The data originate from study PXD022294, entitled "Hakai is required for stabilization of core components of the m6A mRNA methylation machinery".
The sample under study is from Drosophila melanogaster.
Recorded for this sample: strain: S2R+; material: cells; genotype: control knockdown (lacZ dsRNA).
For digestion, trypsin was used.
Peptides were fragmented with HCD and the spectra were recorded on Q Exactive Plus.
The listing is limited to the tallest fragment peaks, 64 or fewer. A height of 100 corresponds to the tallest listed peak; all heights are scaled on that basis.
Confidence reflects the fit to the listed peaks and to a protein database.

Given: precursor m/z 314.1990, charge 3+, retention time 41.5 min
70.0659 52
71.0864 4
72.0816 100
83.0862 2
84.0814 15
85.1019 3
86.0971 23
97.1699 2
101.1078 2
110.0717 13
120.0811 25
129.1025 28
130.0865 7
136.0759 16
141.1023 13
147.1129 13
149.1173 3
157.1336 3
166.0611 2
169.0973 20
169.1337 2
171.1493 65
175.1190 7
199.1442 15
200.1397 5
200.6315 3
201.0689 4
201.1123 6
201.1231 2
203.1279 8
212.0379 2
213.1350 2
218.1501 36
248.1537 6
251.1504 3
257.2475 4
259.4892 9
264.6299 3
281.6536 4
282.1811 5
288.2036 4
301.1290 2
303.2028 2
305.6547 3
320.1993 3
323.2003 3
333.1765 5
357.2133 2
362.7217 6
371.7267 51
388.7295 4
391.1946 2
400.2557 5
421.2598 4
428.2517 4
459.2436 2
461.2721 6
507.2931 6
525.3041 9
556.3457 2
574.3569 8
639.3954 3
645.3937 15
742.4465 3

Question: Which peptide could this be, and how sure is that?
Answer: VVPAIKDAK [high, 99%]

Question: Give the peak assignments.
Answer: 70.0659 -> imm(P), 72.0816 -> imm(V), 84.0814 -> imm(K-17), 86.0971 -> imm(L/I), 101.1078 -> imm(K), 129.1025 -> y1-18, 130.0865 -> y1-17, 141.1023 -> PA-28 internal, 147.1129 -> y1, 169.0973 -> PA internal, 171.1493 -> a2, 199.1442 -> b2, 200.1397 -> y2-18, 201.1231 -> y2-17, 218.1501 -> y2, 248.1537 -> y7^3, 282.1811 -> PAI internal, 323.2003 -> y6^2, 333.1765 -> y3, 357.2133 -> IKD internal, 362.7217 -> y7-18^2, 371.7267 -> y7^2, 421.2598 -> y8^2, 428.2517 -> AIKD internal, 461.2721 -> y4, 525.3041 -> PAIKD internal, 556.3457 -> y5-18, 574.3569 -> y5, 645.3937 -> y6, 742.4465 -> y7